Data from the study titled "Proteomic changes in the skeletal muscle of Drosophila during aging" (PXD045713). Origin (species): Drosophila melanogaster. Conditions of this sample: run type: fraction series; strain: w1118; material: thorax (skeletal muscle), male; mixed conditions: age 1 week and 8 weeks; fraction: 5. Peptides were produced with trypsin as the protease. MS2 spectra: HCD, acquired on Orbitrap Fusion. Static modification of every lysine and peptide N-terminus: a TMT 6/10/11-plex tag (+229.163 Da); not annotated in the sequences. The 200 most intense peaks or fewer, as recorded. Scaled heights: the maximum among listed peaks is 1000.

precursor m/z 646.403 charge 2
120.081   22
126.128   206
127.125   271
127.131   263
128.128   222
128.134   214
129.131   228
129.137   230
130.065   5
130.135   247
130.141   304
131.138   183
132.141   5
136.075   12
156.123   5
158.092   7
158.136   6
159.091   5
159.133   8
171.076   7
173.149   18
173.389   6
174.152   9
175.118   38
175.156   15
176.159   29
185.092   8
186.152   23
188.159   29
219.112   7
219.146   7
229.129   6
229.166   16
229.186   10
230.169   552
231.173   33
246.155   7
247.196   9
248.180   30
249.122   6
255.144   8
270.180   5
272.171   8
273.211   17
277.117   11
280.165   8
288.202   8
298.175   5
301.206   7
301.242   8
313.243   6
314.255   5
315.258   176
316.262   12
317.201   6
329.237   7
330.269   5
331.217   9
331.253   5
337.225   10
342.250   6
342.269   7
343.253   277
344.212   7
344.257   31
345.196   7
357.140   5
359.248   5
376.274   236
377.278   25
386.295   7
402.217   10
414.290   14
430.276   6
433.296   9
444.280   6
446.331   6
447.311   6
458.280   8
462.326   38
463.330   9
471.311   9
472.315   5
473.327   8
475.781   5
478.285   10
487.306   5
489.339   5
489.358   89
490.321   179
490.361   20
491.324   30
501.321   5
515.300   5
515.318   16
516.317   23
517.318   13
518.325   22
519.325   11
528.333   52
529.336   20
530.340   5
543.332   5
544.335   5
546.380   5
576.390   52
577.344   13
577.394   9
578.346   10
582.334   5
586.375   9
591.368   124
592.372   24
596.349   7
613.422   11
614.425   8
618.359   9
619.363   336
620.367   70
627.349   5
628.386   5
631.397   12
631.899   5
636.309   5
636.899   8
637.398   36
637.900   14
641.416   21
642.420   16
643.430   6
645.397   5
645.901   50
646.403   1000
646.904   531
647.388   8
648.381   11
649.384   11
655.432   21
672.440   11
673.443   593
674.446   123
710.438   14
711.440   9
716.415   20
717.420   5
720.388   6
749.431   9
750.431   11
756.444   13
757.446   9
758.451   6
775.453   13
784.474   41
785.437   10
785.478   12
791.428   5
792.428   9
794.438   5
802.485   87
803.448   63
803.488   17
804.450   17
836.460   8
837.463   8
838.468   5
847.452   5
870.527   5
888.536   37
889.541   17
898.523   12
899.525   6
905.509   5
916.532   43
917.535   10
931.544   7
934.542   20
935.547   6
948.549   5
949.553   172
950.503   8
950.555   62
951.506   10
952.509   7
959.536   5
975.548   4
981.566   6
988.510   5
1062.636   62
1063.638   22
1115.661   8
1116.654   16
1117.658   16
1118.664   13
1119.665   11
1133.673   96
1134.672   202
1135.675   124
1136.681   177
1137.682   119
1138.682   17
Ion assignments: 376.274 is y1 +K, 489.358 is y2 +I, 576.390 is y3 +S, 673.443 is y4 +P, 337.225 is y4^2, 802.485 is y5 +E, 949.553 is y6 +F, 343.253 is b1 +L, 490.321 is b2 +F, 619.363 is b3 +E, 716.415 is b4 +P, 803.448 is b5 +S, 916.532 is b6 +I, 359.248 is y1-NH3, 655.432 is y4-H2O, 784.474 is y5-H2O, 931.544 is y6-H2O, 785.437 is b5-H2O, 898.523 is b6-H2O, 315.258 is a1, 462.326 is a2, 591.368 is a3, 775.453 is a5, 888.536 is a6, 637.398 is precursor-H2O^2, 646.403 is precursor^2, 185.092 is internal PS, 249.122 is internal FE-CO, 277.117 is internal FE, 280.165 is internal PSI-H2O, 298.175 is internal PSI, 120.081 is imm F, 230.169 is cleaved tag, 126.128 is tag reporter, 127.125 is tag reporter, 127.131 is tag reporter, 128.128 is tag reporter, 128.134 is tag reporter, 129.131 is tag reporter, 129.137 is tag reporter, 130.135 is tag reporter, 130.141 is tag reporter, 131.138 is tag reporter, 132.141 is tag reporter M+1, 231.173 is cleaved tag M+1, 316.262 is a1 M+1, 344.257 is b1 M+1, 377.278 is y1 M+1, 463.330 is a2 M+1, 490.361 is y2 M+1, 491.324 is b2 M+1, 577.394 is y3 M+1, 592.372 is a3 M+1, 620.367 is b3 M+1, 637.900 is precursor-H2O^2 M+1, 646.904 is precursor^2 M+1, 674.446 is y4 M+1, 717.420 is b4 M+1, 785.478 is y5-H2O M+1, 803.488 is y5 M+1, 804.450 is b5 M+1, 889.541 is a6 M+1, 899.525 is b6-H2O M+1, 917.535 is b6 M+1, 950.555 is y6 M+1
Call: LFEPSIK, probability 99%
Modifications: only the fixed ones | Formula: C56[13C]8H104N10[15N]2O15 | Share of listed intensity explained: 79% | Bond coverage: 6 of 6 | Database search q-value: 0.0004 | Species: Drosophila melanogaster | Observed mass: 1290.791 Da | Residues whose order the peaks leave open: none